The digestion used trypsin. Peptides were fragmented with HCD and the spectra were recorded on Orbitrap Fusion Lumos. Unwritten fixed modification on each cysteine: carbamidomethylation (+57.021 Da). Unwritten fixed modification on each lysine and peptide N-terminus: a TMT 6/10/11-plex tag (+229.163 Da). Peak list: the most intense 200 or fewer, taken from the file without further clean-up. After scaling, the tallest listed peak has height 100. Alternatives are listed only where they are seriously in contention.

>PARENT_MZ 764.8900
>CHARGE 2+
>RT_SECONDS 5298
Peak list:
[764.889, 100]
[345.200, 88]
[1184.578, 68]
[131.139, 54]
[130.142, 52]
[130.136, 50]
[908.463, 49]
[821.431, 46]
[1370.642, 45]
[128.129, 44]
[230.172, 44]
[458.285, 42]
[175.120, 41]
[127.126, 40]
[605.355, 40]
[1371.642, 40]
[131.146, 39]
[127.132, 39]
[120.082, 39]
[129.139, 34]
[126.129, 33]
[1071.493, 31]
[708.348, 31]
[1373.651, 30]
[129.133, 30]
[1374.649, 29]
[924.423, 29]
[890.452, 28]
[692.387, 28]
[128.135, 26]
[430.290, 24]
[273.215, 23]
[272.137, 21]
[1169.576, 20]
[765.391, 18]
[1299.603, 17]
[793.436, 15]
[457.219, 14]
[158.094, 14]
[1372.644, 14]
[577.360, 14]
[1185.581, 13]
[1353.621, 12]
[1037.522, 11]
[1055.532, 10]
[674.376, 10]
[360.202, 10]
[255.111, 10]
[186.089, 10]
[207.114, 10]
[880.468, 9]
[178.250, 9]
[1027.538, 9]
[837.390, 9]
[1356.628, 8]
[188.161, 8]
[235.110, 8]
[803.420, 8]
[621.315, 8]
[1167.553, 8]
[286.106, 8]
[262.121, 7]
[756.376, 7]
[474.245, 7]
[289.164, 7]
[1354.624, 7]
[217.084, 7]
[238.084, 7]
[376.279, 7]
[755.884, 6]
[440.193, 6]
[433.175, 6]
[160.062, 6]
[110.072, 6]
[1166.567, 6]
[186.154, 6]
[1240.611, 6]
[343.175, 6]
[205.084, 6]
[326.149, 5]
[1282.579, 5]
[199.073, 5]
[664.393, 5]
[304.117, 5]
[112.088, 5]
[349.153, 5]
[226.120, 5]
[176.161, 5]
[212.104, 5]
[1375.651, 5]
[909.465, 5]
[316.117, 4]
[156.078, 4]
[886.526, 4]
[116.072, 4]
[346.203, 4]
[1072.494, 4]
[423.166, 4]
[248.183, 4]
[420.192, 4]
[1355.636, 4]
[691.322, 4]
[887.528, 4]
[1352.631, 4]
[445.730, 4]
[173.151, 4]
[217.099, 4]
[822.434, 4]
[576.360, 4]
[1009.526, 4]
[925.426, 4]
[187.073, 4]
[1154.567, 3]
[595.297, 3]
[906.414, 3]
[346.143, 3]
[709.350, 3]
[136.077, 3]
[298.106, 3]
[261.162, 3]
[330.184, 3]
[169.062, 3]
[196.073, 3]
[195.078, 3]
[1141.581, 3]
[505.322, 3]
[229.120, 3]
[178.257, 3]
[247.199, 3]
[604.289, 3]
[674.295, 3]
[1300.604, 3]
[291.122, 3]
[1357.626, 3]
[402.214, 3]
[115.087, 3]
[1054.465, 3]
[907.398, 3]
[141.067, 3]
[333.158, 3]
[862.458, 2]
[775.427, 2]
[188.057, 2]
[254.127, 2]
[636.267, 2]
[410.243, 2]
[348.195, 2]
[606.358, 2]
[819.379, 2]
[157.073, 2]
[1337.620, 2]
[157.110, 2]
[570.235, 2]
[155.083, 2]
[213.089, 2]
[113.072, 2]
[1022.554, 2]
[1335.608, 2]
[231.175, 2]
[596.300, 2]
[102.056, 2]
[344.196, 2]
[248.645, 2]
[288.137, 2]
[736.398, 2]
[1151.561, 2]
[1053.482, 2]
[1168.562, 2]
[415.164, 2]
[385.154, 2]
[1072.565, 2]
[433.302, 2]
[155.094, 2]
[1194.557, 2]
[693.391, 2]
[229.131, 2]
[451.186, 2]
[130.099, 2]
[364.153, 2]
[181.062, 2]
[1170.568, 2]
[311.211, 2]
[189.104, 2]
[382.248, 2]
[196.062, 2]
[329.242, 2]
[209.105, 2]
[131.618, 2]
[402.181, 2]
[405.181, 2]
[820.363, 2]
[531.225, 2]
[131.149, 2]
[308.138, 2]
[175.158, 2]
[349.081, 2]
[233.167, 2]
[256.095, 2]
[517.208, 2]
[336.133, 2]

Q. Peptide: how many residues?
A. It has 11 residues.

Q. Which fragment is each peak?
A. 175.120 [y1], 289.164 [y2], 360.202 [y3], 474.245 [y4], 621.315 [y5], 708.348 [y6], 837.390 [y7], 924.423 [y8], 1071.493 [y9], 1184.578 [y10], 345.200 [b1], 458.285 [b2], 605.355 [b3], 692.387 [b4], 821.431 [b5], 908.463 [b6], 1055.532 [b7], 1169.576 [b8], 1240.611 [b9], 157.110 [y1-H2O], 158.094 [y1-NH3], 272.137 [y2-NH3], 343.175 [y3-NH3], 457.219 [y4-NH3], 604.289 [y5-NH3], 691.322 [y6-NH3], 819.379 [y7-H2O], 820.363 [y7-NH3], 906.414 [y8-H2O], 907.398 [y8-NH3], 1053.482 [y9-H2O], 1054.465 [y9-NH3], 1166.567 [y10-H2O], 1167.553 [y10-NH3], 674.376 [b4-H2O], 803.420 [b5-H2O], 890.452 [b6-H2O], 1037.522 [b7-H2O], 1151.561 [b8-H2O], 1337.620 [b10-NH3], 430.290 [a2], 577.360 [a3], 664.393 [a4], 793.436 [a5], 880.468 [a6], 1027.538 [a7], 1141.581 [a8], 755.884 [p-H2O 2+], 756.376 [p-NH3 2+], 764.889 [p 2+], 186.089 [int(NA)], 199.073 [int(SE-H2O)], 207.114 [int(FS-CO)], 217.084 [int(SE)], 217.099 [int(FS-H2O)], 233.167 [int(LF-CO)], 235.110 [int(FS)], 261.162 [int(LF)], 262.121 [int(FN)], 286.106 [int(SES-H2O)], 304.117 [int(SES)], 330.184 [int(LFS-H2O)], 333.158 [int(FNA)], 346.143 [int(FSE-H2O)], 348.195 [int(LFS)], 349.153 [int(SFN)], 364.153 [int(FSE)], 420.192 [int(SFNA)], 451.186 [int(FSES)], 102.056 [E immonium], 112.088 [R-NH3 immonium], 120.082 [F immonium], 230.172 [tag ion], 126.129 [reporter], 127.126 [reporter], 127.132 [reporter], 128.129 [reporter], 128.135 [reporter], 129.133 [reporter], 129.139 [reporter], 130.136 [reporter], 130.142 [reporter], 131.139 [reporter], 131.146 [reporter], 131.149 [reporter], 231.175 [tag ion iso1], 346.203 [b1 iso1], 606.358 [b3 iso1], 693.391 [b4 iso1], 709.350 [y6 iso1], 765.391 [p 2+ iso1], 822.434 [b5 iso1], 909.465 [b6 iso1], 925.426 [y8 iso1], 1072.494 [y9 iso1], 1168.562 [y10-NH3 iso1], 1185.581 [y10 iso1]

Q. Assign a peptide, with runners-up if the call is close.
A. DLFSESFNANR (prob. 0.99)

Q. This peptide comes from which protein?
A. Smf/DprA SLOG domain-containing protein (Dhaf_0674, B8FVV3), residues 302 to 312.

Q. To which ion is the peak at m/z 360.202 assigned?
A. The ion observed at m/z 360.202 is y3. It represents the last 3 residues (ANR), charge 1+.